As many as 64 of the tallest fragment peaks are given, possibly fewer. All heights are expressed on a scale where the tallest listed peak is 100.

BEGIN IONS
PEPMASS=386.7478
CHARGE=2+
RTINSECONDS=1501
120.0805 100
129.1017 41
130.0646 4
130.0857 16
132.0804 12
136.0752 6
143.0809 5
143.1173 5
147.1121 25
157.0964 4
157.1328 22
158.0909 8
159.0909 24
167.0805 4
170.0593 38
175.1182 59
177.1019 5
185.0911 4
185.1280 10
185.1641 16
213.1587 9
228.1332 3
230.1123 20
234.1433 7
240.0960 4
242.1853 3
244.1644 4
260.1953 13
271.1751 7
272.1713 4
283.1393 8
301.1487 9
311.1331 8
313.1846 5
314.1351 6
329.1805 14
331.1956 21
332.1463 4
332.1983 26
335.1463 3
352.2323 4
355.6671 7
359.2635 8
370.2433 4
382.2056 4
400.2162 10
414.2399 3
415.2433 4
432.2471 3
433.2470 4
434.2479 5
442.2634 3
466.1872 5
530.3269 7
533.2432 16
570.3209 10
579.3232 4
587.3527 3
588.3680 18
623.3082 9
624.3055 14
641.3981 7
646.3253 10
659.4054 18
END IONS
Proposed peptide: LATQVIK, 99%
PTMs: none | Formula: C35H65N9O10 | Monoisotopic mass: 771.4854 Da | Share of listed intensity explained: 24% | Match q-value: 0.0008 | Protein's organism: Mus musculus | Precursor neutral mass: 771.481 Da
Identified fragments: 147.1121 = y1+, 260.1953 = y2+, 359.2635 = y3+, 244.1644 = y4++, 588.3680 = y5+, 659.4054 = y6+, 185.1280 = b2+, 129.1017 = y1-H2O+, 130.0857 = y1-NH3+, 242.1853 = y2-H2O+, 641.3981 = y6-H2O+, 157.1328 = a2+

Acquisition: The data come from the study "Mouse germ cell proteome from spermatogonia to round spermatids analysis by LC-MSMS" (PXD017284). Sample species: Mus musculus. Proteomic profiling of mouse male germ cells isolated at nine sub-stages of spermatogenesis, from spermatogonia through meiosis to round spermatids. Each sample's peptides were split into five high-pH fractions and each fraction was analysed three times. Conditions of this sample: material: male germ cells; fraction: fraction 4. Digestion: trypsin. Instrument: Q Exactive HF; fragmentation: HCD.